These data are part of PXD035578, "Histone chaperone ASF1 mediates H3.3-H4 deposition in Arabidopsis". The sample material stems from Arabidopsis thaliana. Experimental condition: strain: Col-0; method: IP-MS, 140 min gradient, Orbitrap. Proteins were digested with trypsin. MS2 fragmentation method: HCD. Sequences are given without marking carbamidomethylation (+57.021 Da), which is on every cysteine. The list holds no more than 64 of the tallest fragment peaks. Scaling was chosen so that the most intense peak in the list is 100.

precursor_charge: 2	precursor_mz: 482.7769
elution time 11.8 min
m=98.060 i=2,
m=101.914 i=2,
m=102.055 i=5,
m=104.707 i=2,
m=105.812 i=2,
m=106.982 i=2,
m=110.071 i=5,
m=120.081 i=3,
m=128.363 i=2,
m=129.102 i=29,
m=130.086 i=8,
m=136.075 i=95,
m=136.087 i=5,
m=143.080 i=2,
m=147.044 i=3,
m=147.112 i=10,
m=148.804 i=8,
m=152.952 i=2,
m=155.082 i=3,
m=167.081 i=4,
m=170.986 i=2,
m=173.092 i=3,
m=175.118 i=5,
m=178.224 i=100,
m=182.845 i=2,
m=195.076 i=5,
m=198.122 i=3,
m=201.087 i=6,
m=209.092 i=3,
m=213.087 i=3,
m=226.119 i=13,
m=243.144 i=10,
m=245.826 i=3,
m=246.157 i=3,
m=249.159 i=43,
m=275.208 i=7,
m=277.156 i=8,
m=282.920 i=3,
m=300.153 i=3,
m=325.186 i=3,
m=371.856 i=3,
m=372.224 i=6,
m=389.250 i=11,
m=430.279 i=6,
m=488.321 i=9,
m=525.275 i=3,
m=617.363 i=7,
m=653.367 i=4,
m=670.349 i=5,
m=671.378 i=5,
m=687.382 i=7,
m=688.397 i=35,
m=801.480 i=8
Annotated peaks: 147.112 y1 | 275.208 y2 | 389.250 y3 | 488.321 y4 | 617.363 y5 | 688.397 y6 | 801.480 y7 | 277.156 b2 | 129.102 y1-H2O | 130.086 y1-NH3 | 372.224 y3-NH3 | 671.378 y6-NH3 | 249.159 a2 | 173.092 int(AE-CO) | 201.087 int(AE) | 243.144 int(NK) | 300.153 int(AEV) | 102.055 E immonium | 136.075 Y immonium
Best match: YLAEVNKK
Confidence: 0.99
PTMs: none; Formula: C44H73N11O13; Calculated monoisotopic mass: 963.5389 Da; Intensity explained: 58%; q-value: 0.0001; Stretches of unproven order: none